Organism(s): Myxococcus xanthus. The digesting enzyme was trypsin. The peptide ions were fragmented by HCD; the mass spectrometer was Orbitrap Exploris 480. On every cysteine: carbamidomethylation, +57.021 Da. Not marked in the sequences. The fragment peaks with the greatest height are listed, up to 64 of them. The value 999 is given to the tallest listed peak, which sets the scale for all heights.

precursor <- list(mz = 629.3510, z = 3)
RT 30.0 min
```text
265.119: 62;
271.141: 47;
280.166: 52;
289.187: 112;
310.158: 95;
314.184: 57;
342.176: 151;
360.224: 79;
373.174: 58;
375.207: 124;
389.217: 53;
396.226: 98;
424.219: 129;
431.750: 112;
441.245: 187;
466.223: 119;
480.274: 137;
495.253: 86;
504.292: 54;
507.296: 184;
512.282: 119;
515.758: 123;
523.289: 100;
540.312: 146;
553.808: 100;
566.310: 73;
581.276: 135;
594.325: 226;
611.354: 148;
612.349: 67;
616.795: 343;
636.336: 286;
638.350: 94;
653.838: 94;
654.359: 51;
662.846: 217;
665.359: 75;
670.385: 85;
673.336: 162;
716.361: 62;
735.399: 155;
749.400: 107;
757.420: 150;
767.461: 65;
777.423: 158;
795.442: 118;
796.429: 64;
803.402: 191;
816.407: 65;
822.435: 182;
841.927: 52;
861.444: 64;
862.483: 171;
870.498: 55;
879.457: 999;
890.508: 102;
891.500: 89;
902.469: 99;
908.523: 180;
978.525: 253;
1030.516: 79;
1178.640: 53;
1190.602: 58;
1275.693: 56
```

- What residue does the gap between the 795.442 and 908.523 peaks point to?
  Taking the difference yields 113.081, in agreement with leucine or isoleucine (L/I), residue mass 113.084.

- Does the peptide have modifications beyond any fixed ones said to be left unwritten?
  No reportable modification.

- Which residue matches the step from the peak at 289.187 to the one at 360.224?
  It works out to 71.037, which fits alanine (A) (residue mass 71.037).

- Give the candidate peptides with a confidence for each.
    VAGNVVAPSLVGSVEFAAAK (prob. 0.99)

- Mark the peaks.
  y3+ 289.187, y4+ 360.224, y5+ 507.296, y6+ 636.336, y7+ 735.399, y8+ 822.435, y9+ 879.457, y10+ 978.525, y12+ 1178.640, y13+ 1275.693, y13++ 638.350, b4+ 342.176, b5+ 441.245, b6+ 540.312, b7+ 611.354, b9+ 795.442, b10+ 908.523, y6-NH3++ 310.158, y9-H2O+ 861.444, y14-NH3++ 665.359, b5-NH3+ 424.219, b6-NH3+ 523.289, b7-NH3+ 594.325, b9-H2O+ 777.423, b10-H2O+ 890.508, b10-NH3+ 891.500, a4+ 314.184, int(GNV) 271.141, int(GSVE) 373.174
Probably mixed in: RAHVVADLPFMSYQVSNQEAVR/4 at m/z 630.07, with b7+ 749.400, y7+ 803.402, b8+ 862.483, y8+ 902.469